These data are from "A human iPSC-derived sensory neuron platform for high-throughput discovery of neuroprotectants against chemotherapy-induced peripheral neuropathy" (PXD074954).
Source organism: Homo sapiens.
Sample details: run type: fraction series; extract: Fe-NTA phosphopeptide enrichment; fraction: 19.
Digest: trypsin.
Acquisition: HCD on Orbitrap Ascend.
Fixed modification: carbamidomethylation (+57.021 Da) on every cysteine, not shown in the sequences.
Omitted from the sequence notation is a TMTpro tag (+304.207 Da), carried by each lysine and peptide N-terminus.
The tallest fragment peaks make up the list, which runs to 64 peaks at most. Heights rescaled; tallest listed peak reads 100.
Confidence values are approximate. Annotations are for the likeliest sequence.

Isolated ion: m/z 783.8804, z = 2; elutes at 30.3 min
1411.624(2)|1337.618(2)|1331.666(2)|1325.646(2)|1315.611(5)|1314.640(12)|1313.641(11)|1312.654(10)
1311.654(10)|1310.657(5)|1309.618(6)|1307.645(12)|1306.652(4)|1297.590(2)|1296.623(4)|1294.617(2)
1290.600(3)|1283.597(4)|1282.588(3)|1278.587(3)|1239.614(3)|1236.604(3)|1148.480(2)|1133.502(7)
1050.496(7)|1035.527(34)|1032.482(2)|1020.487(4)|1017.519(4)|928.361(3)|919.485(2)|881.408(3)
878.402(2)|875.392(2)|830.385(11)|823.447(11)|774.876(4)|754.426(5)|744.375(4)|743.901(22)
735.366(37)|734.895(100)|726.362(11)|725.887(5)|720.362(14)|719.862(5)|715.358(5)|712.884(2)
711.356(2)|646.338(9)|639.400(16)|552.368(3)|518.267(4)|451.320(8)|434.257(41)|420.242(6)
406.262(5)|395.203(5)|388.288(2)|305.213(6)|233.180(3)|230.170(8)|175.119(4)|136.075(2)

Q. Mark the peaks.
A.
tag ion: 305.213
a1: 406.262
b1: 434.257
y1: 451.320
y7-H3PO4^2: 518.267
y2: 552.368
y3: 639.400
b3: 646.338
b4-H3PO4: 715.358
p-H3PO4^2: 734.895
y4: 754.426
p-H2O^2: 774.876
y5-H3PO4: 823.447
b5-H3PO4: 830.385
b5: 928.361
y7-H3PO4: 1035.527
y7: 1133.502

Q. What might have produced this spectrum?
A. EPDS[Phospho]DSTK
Estimated confidence: 0.99

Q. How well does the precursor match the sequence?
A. A theoretical m/z of 783.8808 puts the error at -0.6 ppm.

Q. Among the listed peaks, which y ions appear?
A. y1, y2, y3, y4 and y7.